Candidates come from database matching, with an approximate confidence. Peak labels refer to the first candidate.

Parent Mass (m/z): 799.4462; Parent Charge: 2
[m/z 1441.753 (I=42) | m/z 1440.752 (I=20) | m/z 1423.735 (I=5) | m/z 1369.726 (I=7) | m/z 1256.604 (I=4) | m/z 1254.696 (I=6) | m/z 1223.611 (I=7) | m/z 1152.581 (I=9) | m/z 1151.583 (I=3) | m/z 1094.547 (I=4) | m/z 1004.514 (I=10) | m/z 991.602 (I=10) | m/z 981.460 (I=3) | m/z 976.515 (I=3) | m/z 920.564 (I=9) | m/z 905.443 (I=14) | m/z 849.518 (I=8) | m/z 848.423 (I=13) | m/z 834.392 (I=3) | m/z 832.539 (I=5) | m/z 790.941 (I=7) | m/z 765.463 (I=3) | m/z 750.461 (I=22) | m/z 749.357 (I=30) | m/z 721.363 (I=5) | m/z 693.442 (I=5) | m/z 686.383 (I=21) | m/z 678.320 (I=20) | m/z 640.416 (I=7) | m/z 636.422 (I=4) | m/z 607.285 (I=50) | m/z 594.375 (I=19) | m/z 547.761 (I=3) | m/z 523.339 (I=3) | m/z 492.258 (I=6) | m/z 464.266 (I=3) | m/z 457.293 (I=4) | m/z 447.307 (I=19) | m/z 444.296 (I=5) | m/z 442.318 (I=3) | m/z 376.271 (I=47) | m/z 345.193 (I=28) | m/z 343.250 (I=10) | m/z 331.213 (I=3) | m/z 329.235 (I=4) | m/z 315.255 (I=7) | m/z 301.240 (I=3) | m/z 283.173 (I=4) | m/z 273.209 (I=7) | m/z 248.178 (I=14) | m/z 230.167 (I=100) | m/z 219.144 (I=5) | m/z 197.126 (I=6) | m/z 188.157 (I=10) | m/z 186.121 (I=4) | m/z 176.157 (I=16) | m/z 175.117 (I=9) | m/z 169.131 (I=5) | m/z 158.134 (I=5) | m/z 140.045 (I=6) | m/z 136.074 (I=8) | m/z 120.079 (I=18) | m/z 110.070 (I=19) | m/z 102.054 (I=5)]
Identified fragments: 376.271 is y1+, 447.307 is y2+, 594.375 is y3+, 693.442 is y4+, 750.461 is y5+, 920.564 is y7+, 991.602 is y8+, 345.193 is b1+, 492.258 is b2+, 607.285 is b3+, 678.320 is b4+, 749.357 is b5+, 848.423 is b6+, 905.443 is b7+, 1004.514 is b8+, 1151.583 is b9+, 464.266 is a2+, 721.363 is a5+, 976.515 is a8+, 120.079 is immonium F, 230.167 is tag ion
Candidate sequences:
  (+229.16)-DFDAAVGVFAK(+229.16) (0.99)
Mods: a TMT 6/10/11-plex tag on the N-terminus and a TMT 6/10/11-plex tag on K11; Formula: C69[13C]8H118N14[15N]2O20; Mass error: -8.7 ppm; Backbone bonds with an ion: 10 of 10; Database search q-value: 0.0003; Source protein: Cyclosome subunit 8 (NEMVEDRAFT_v1g204335, A7RZ67); Position in protein: 255-265; Precursor neutral mass: 1596.878 Da

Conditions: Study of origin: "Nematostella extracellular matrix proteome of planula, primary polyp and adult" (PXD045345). The material is from Nematostella vectensis. Conditions of this sample: material: decellularized mesoglea (extracellular matrix). Protease used: trypsin. Which instrument? Q Exactive.